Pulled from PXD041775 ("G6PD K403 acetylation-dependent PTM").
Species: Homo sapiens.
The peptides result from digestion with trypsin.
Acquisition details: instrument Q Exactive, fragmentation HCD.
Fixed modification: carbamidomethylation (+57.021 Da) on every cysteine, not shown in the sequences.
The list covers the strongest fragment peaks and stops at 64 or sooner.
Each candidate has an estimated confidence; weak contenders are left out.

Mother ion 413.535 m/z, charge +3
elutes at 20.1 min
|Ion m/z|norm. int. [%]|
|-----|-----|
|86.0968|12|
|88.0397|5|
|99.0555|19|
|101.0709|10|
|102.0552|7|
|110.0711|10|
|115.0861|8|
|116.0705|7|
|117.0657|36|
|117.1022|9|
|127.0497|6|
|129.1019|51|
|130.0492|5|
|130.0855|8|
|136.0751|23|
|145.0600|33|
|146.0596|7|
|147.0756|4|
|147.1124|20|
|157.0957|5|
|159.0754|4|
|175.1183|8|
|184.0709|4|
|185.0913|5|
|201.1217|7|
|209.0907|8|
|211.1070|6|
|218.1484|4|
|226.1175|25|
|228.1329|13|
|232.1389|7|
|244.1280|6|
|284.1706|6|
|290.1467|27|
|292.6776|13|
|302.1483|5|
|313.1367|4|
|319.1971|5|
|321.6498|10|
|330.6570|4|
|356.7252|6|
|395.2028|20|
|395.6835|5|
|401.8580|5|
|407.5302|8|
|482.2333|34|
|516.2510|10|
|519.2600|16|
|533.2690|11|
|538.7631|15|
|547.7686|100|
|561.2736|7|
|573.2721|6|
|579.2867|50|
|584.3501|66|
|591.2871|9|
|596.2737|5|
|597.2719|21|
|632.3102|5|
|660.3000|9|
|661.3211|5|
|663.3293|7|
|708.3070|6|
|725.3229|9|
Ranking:
1. GSGSRQSPSYGR | high
Mods: none
Matched intensity: 51%
Bonds covered: 9 of 11
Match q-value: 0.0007
Protein match: Hornerin (HRNR, Q86YZ3)
Taxon: Homo sapiens
Measured neutral mass: 1237.583 Da
Annotated peaks:
- y1, 175.12
- y2, 232.14
- y3, 395.20
- y4, 482.23
- y5, 579.29
- y5++, 290.15
- y9++, 519.26
- y10++, 547.77
- y11++, 591.29
- b2, 145.06
- b6, 573.27
- b7, 660.30
- b7++, 330.66
- y5-H2O, 561.27
- y10-H2O++, 538.76
- b2-H2O, 127.05
- b3-H2O, 184.07
- b7-H2O++, 321.65
- a2, 117.07
- a7, 632.31
- p-H2O+++, 407.53
- int SP-CO, 157.10
- int SP, 185.09
- imm. Q, 101.07
- imm. Y, 136.08